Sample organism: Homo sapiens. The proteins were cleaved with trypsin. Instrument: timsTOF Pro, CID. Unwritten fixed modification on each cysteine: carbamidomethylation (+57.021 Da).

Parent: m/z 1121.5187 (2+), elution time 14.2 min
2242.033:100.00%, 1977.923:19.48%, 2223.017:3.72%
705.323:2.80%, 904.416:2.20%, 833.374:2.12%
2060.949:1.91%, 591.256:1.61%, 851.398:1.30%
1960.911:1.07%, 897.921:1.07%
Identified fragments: no ion series assigned
Interpretation: not identified
Measured neutral mass: 2241.023 Da